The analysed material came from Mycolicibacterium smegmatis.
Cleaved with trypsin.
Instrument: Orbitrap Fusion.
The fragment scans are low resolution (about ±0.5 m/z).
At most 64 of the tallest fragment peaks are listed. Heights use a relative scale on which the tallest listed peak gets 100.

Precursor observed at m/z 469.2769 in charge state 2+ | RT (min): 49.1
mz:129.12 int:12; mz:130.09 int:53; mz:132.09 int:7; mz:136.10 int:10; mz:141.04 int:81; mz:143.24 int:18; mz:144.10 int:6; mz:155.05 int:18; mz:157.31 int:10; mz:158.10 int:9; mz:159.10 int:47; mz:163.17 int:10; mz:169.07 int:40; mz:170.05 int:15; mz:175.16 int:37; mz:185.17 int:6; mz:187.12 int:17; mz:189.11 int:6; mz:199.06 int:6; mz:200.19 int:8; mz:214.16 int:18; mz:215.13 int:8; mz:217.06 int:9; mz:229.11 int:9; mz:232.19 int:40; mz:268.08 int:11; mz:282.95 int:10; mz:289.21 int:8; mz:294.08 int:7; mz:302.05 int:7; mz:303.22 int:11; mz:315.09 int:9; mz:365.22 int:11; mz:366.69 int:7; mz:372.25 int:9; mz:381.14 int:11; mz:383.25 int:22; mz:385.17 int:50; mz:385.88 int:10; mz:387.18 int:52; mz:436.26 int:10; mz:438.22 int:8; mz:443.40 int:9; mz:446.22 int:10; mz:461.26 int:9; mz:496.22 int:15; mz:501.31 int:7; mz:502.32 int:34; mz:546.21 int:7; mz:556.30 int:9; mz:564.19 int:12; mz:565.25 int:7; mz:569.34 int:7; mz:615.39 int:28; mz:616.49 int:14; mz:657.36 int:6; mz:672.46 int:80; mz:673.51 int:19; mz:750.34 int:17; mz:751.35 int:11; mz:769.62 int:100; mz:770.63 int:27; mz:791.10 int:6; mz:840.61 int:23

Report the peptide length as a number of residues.
Residues: 9.

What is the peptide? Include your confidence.
PAPGLDLVR (almost certain, 99%)

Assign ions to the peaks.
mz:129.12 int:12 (?); mz:130.09 int:53 (?); mz:132.09 int:7 (?); mz:136.10 int:10 (?); mz:141.04 int:81 (a2); mz:143.24 int:18 (?); mz:144.10 int:6 (?); mz:155.05 int:18 (?); mz:157.31 int:10 (?); mz:158.10 int:9 (?); mz:159.10 int:47 (?); mz:163.17 int:10 (?); mz:169.07 int:40 (b2); mz:170.05 int:15 (?); mz:175.16 int:37 (y1); mz:185.17 int:6 (?); mz:187.12 int:17 (?); mz:189.11 int:6 (?); mz:199.06 int:6 (?); mz:200.19 int:8 (?); mz:214.16 int:18 (?); mz:215.13 int:8 (?); mz:217.06 int:9 (?); mz:229.11 int:9 (?); mz:232.19 int:40 (?); mz:268.08 int:11 (?); mz:282.95 int:10 (?); mz:289.21 int:8 (?); mz:294.08 int:7 (?); mz:302.05 int:7 (?); mz:303.22 int:11 (?); mz:315.09 int:9 (?); mz:365.22 int:11 (?); mz:366.69 int:7 (?); mz:372.25 int:9 (?); mz:381.14 int:11 (?); mz:383.25 int:22 (?); mz:385.17 int:50 (y7++); mz:385.88 int:10 (?); mz:387.18 int:52 (y3); mz:436.26 int:10 (b5); mz:438.22 int:8 (?); mz:443.40 int:9 (?); mz:446.22 int:10 (?); mz:461.26 int:9 (?); mz:496.22 int:15 (?); mz:501.31 int:7 (?); mz:502.32 int:34 (y4); mz:546.21 int:7 (?); mz:556.30 int:9 (?); mz:564.19 int:12 (?); mz:565.25 int:7 (?); mz:569.34 int:7 (?); mz:615.39 int:28 (y5); mz:616.49 int:14 (y5 isotope); mz:657.36 int:6 (?); mz:672.46 int:80 (y6); mz:673.51 int:19 (y6 isotope); mz:750.34 int:17 (?); mz:751.35 int:11 (?); mz:769.62 int:100 (y7); mz:770.63 int:27 (y7 isotope); mz:791.10 int:6 (?); mz:840.61 int:23 (y8)

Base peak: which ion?
The peak at m/z 769.62 belongs to y7, i.e. the last 7 residues (PGLDLVR), charge 1+.

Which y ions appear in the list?
y1, y3, y4, y5, y6, y7 and y8.

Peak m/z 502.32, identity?
m/z 502.32 is y4: the last 4 residues (DLVR), charge 1+.

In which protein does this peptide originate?
Thiamine-phosphate synthase (thiE, A0QQK7), residues 159 to 167.